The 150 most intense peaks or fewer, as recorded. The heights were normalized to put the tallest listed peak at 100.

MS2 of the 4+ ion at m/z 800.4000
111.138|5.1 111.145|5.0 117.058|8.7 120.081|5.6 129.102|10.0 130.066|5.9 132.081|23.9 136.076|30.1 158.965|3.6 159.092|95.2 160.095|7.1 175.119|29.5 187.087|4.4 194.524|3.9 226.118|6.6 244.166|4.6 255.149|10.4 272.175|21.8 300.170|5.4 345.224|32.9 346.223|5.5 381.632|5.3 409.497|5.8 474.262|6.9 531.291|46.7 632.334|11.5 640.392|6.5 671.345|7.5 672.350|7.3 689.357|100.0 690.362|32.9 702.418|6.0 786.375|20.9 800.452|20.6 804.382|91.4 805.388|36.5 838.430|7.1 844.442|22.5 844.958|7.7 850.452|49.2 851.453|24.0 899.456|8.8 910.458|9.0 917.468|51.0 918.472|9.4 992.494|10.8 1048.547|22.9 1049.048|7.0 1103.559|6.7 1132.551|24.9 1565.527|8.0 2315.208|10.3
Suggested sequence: KQVYMSLPQGEKVQ(+0.98)AMYIWIDGTGEGLR
Match confidence: 40%
Also possible: KQVYMSLPQ(+0.98)GEKVQAMYIWIDGTGEGLR, probability 30%; KQVYMSLPQGEKVQAMYIWIDGTGEGLR isolated at M+1, probability 15%
From protein: Glutamine synthetase (GLUL, P15104)
Protein positions: 14-41
Taxon: Homo sapiens
Measured neutral mass: 3197.571 Da
Peak annotations under the best match: y7 689.357; W immonium 159.092; y8 804.382; y9 917.468; b7 850.452; y5 531.291; y8 13C 805.388; y7 13C 690.362; y3 345.224; Y immonium 136.076; y1 175.119; b19-H2O(2+) 1132.551; b7 13C 851.453; b18(2+) 1048.547; internal IW-CO 272.175; y8-H2O 786.375; y6 632.334; y9 13C 918.472; b16(2+) 910.458; y9-H2O 899.456; y7-H2O 671.345; W immonium 13C 160.095; b18(2+) 13C 1049.048; y4 474.262; y10 1103.559; internal PQ 226.118; internal IW 300.170

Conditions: Organism: Homo sapiens. The spectra were recorded with HCD fragmentation.